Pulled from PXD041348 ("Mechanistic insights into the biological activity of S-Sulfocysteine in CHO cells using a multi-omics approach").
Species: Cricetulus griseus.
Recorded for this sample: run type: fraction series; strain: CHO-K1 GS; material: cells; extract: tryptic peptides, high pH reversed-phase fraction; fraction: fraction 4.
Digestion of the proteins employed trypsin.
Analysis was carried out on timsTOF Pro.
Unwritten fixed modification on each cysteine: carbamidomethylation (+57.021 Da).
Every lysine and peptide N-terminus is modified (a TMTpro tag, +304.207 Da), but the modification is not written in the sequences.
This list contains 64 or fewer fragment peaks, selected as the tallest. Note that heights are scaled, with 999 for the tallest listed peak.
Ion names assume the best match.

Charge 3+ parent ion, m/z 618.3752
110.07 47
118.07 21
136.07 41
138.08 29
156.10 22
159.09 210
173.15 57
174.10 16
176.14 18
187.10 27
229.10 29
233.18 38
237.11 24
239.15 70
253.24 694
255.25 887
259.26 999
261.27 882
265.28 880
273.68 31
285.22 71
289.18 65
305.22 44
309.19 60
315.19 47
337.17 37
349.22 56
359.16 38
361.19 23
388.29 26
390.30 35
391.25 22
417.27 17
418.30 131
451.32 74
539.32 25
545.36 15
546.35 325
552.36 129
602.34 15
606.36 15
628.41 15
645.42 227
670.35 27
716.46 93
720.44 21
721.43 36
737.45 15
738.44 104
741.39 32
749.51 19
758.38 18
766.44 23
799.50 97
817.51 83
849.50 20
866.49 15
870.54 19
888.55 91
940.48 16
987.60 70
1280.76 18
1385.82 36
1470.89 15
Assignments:
y1: 451.32
y2: 552.36
y3: 738.44
y4: 866.49
b1: 418.30
b2: 546.35
b3: 645.42
b4: 716.46
b5: 817.51
b6: 888.55
b7: 987.60
y3-H2O: 720.44
b5-H2O: 799.50
b6-H2O: 870.54
a1: 390.30
imm(W): 159.09
Best candidate: LQVATAVQWTK
Assignment confidence: firm, 99%
Modified residues: only the fixed ones; Calculated monoisotopic mass: 1852.1068 Da; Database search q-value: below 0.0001; Order not fixed by the main ion series: none